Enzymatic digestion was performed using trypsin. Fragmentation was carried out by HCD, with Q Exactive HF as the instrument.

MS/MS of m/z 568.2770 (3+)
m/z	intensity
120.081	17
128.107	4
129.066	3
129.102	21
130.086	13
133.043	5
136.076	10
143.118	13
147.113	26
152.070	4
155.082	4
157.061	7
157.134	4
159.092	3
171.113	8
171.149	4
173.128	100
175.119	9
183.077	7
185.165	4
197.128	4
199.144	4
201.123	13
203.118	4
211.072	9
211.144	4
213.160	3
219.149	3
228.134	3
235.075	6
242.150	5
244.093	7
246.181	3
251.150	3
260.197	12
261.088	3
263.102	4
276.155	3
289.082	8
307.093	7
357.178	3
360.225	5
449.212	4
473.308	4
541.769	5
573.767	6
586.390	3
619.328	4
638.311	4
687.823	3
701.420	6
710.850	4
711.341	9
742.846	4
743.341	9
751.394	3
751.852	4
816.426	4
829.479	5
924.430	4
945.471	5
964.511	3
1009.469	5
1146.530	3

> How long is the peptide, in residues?
It contains 14 residues.

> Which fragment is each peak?
173.128 a2
147.113 y1
129.102 y1-H2O
201.123 b2
130.086 y1-NH3
260.197 y2
743.341 y12-NH3^2+
244.093 internal QD
573.767 y9^2+
1009.469 y8
133.043 Imm-C(cam)
242.150 internal LQ
945.471 y8-CH4SO
541.769 y9-CH4SO^2+
816.426 y7-CH4SO
742.846 y12-H2O^2+
751.852 y12^2+
357.178 internal LQD
687.823 y11^2+
251.150 internal LH
1146.530 y9

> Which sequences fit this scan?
{"SLQDLHEEM(+15.99)AC(+57.02)ILK": "99%"}

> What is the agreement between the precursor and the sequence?
The error is +1.5 ppm, given a calculated m/z of 568.2761.

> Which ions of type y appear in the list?
y1, y2, y8, y9, y11 and y12.

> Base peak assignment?
m/z 173.128 is due to a2, that is, the first 2 residues (SL), charge 1+, minus CO.

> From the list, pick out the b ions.
b2.